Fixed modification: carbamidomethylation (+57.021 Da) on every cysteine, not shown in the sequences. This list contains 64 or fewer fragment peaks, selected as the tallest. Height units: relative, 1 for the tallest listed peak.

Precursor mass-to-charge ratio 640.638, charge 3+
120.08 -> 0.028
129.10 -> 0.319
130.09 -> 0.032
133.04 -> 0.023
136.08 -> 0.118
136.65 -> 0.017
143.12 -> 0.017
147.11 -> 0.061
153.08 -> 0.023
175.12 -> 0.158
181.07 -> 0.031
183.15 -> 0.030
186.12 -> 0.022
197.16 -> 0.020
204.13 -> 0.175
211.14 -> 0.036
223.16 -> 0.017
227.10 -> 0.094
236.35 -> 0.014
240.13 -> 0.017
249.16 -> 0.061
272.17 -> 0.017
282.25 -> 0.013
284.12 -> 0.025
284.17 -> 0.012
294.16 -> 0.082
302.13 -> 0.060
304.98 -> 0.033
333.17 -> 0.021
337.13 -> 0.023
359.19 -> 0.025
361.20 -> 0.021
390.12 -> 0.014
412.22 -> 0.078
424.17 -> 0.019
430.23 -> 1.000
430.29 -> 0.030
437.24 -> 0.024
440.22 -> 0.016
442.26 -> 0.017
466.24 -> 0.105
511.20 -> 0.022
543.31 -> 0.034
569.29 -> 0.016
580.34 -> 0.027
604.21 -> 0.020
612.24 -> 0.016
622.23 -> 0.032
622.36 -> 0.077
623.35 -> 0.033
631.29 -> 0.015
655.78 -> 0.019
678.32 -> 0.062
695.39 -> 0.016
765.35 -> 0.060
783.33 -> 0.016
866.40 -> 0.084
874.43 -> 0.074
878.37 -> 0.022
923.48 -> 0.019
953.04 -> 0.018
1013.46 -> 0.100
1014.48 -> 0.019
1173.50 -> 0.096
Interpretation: KLAEPAHCFTSPDYQR
How sure: 0.99
Mods: only the fixed ones; Formula: C84H126N24O26S; Calculated monoisotopic mass: 1918.8996 Da; Explained intensity: 23%; Bond coverage: 9 of 15; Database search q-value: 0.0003; From protein: Splicing regulator SDE2 (Sde2, Q8K1J5); Location: 143-158; Order not fixed by the main ion series: K1-E4, P5-A6, P12-D13, Y14-Q15
Matched peaks: 175.12: y1; 136.08: immonium Y; 466.24: y3; 1013.46: y8; 1173.50: y9; 866.40: y7; 678.32: y5; 765.35: y6; 120.08: immonium F; 133.04: immonium C(cam); 655.78: y10++; 442.26: b4

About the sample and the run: Source organism: Mus musculus. Conditions of this sample: material: male germ cells; fraction: fraction 2. Enzyme used for proteolysis: trypsin. Instrument: Q Exactive HF (fragmentation by HCD).